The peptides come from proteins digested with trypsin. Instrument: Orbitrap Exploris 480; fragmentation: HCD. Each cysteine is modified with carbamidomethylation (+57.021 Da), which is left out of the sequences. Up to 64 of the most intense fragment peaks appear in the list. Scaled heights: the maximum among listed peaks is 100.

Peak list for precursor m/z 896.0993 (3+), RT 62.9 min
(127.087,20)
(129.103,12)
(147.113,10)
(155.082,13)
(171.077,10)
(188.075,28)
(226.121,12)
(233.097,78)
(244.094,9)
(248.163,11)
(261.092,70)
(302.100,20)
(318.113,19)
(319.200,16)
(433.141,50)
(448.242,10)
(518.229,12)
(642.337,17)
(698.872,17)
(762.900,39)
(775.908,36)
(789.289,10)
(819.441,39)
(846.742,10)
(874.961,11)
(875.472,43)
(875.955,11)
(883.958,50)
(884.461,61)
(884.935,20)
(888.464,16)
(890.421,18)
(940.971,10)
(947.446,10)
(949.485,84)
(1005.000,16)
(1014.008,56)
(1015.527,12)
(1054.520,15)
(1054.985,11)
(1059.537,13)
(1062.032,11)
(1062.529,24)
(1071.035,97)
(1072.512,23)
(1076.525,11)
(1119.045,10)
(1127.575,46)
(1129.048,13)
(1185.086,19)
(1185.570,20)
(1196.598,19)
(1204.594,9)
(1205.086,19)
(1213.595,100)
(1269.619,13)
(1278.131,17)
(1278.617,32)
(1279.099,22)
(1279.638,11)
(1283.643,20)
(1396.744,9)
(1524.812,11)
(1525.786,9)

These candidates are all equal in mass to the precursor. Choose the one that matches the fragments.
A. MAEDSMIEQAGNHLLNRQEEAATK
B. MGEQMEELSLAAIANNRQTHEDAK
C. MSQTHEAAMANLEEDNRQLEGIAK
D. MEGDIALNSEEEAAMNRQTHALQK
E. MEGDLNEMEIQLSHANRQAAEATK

The answer is E. Matched ions (b and y): 4 for A, 4 for B, 2 for C, 9 for D and 23 for E.

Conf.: 99%
Peak identities:
| m/z | ion |
|---|---|
| 129.103 | y1-H2O |
| 147.113 | y1 |
| 233.097 | a2 |
| 244.094 | NE internal |
| 248.163 | y2 |
| 261.092 | b2 |
| 302.100 | EGD internal |
| 318.113 | b3 |
| 319.200 | y3 |
| 433.141 | b4 |
| 448.242 | y4 |
| 642.337 | y12^2+ |
| 698.872 | y13^2+ |
| 762.900 | y14^2+ |
| 819.441 | y15^2+ |
| 874.961 | y16-H2O^2+ |
| 883.958 | y16^2+ |
| 884.461 | y16^2+ iso1 |
| 890.421 | precursor-NH3^3+ |
| 940.971 | y17-NH3^2+ |
| 949.485 | y17^2+ |
| 1005.000 | y18-H2O^2+ |
| 1014.008 | y18^2+ |
| 1062.032 | y19-H2O^2+ |
| 1062.529 | y19-NH3^2+ |
| 1071.035 | y19^2+ |
| 1119.045 | y20-NH3^2+ |
| 1127.575 | y20^2+ |
| 1185.086 | y21^2+ |
| 1196.598 | y11 |
| 1204.594 | y22-H2O^2+ |
| 1205.086 | y22-NH3^2+ |
| 1213.595 | y22^2+ |
| 1269.619 | y23-NH3^2+ |
| 1278.131 | y23^2+ |
| 1283.643 | y12 |
| 1396.744 | y13 |
| 1524.812 | y14 |